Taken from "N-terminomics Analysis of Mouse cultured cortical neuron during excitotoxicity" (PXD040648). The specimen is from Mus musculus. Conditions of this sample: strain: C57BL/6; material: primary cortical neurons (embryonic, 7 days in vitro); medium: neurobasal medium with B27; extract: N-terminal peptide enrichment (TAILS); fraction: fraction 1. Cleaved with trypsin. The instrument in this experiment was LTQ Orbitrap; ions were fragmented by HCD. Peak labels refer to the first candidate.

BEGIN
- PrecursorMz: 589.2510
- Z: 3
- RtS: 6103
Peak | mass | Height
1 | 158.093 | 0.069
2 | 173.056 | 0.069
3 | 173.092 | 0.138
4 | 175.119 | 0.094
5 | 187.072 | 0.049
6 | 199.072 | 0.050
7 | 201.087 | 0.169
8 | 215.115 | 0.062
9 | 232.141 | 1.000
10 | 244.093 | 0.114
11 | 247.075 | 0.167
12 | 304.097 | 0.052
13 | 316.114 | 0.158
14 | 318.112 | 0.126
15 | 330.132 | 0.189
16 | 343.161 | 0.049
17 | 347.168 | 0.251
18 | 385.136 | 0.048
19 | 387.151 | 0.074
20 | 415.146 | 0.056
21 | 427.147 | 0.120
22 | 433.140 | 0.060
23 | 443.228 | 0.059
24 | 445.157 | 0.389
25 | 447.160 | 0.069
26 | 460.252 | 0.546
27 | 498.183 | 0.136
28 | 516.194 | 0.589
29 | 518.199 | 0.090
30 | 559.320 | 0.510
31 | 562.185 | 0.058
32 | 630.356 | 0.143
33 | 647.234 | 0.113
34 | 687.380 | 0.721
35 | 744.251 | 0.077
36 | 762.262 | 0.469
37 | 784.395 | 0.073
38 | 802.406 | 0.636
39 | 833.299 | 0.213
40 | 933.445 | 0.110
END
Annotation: no assignments
Peptide: none found
Observed mass: 1764.731 Da